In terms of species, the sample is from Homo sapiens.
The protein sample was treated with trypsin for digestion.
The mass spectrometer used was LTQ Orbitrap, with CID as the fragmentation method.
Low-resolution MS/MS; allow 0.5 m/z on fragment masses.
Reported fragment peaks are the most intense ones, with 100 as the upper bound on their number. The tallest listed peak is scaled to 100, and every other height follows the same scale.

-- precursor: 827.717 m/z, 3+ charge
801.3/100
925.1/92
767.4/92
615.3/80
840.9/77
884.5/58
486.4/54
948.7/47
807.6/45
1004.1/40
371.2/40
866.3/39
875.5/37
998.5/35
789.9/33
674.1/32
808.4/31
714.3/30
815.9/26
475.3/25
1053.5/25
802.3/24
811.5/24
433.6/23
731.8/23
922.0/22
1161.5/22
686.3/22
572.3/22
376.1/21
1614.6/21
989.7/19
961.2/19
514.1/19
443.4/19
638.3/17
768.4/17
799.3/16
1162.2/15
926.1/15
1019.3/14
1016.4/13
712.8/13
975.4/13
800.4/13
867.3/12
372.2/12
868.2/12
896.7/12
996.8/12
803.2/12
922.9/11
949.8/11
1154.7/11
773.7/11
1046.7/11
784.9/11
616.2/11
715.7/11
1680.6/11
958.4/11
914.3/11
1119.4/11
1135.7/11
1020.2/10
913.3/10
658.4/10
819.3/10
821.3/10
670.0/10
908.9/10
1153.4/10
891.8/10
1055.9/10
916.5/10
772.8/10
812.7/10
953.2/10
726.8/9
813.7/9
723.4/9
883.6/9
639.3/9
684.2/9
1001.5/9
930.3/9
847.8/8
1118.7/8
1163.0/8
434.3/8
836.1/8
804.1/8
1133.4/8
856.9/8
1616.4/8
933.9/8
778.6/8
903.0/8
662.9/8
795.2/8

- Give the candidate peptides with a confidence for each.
  (+229.16)-AAAAGDSDSWDADAFSVEDPVR
Confidence: near certain

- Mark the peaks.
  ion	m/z
y7	801.3
b17-H2O++	925.1
b14++	767.4
y5	615.3
b15++	840.9
b16++	884.5
y4	486.4
y8	948.7
y3	371.2
b16-H2O++	875.5
b18++	998.5
b12++	674.1
y6	714.3
y7 isotope	802.3
b13++	731.8
b10	1161.5
b6	686.3
b4	514.1
b3	443.4
y9	1019.3
b9	975.4
y8 isotope	949.8
y5 isotope	616.2
b15	1680.6
b19++ or y20++	1055.9
y9-H2O	1001.5
a10	1133.4
b17++	933.9

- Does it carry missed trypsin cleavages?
  Zero missed sites.

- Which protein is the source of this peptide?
  Eukaryotic translation initiation factor 3 subunit J (EIF3J, O75822), residues 5 to 26.

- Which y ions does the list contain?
  y3, y4, y5, y6, y7, y8 and y9.

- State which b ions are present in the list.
  b3, b4, b6, b9, b10, b12, b13, b14, b15, b16, b17 and b18.